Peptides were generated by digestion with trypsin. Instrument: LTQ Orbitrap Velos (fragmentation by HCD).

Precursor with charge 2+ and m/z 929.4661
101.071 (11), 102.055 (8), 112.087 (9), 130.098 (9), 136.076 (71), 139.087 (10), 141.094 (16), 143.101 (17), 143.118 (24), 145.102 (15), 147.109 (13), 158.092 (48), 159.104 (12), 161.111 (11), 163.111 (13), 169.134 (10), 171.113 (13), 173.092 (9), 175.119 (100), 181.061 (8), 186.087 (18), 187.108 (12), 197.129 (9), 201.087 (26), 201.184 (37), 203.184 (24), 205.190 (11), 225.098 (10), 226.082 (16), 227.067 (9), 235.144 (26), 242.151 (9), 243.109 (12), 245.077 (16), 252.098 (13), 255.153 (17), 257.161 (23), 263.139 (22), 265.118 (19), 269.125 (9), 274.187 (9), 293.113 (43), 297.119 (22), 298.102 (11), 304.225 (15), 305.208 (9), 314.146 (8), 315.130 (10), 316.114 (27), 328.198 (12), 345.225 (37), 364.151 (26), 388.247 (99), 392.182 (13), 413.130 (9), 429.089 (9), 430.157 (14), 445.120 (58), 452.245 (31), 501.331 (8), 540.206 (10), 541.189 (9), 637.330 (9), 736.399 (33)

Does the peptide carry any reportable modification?
Yes; an iTRAQ 8-plex tag on the N-terminus and oxidation on M1.

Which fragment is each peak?
101.071 [imm. Q]; 102.055 [imm. E]; 112.087 [imm. R-NH3]; 136.076 [imm. Y]; 158.092 [y1-NH3+]; 175.119 [y1+]; 257.161 [y2-NH3+]; 274.187 [y2+]; 297.119 [internal-NAE-H2O]; 298.102 [internal-AED-H2O]; 305.208 [tag ion]; 314.146 [internal-QNA]; 315.130 [internal-NAE]; 316.114 [internal-AED]; 328.198 [y3-NH3+]; 345.225 [y3+]; 364.151 [internal-YEA]; 392.182 [internal-VYE]; 430.157 [internal-NAED]; 452.245 [b1+]; 501.331 [b2-CH4SO+]; 637.330 [y5+]; 736.399 [y6+]

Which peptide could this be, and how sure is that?
(itraq8)-M(ox)IQNAEDVYEAVR - 0.99

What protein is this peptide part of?
Serine protease HTRA2, mitochondrial (Htra2, F7FLZ6, Rattus norvegicus), residues 420 to 432.